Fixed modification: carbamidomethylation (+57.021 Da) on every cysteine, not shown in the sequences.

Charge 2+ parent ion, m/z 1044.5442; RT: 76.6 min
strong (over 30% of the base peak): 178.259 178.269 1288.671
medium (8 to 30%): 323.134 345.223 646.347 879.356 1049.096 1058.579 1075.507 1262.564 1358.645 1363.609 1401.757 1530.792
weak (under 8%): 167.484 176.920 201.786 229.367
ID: GAASSALELTEAELVTAEAVR
Chance of being right: 0.90
Formula: C88H150N24O34
Calculated mass: 2087.0746 Da
Precursor mass error: -0.4 ppm
From protein: formyltetrahydrofolate dehydrogenase (ALDH1L1, A0A8I5MZM1)
Neutral mass: 2087.074 Da
Order not shown by the fragments: G1-L7, T10-E11, A12-V15, T16-E18, A19-R21
Assignments: {"y12": 1288.671, "y13": 1401.757, "y14": 1530.792, "y10": 1058.579, "y3": 345.223, "y6": 646.347}

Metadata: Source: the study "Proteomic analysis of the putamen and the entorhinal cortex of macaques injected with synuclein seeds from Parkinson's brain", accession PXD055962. The sample: organism: Papio (baboon). Peptides were produced with trypsin as the protease. Peptides were fragmented with HCD and the spectra were recorded on Orbitrap Fusion Lumos.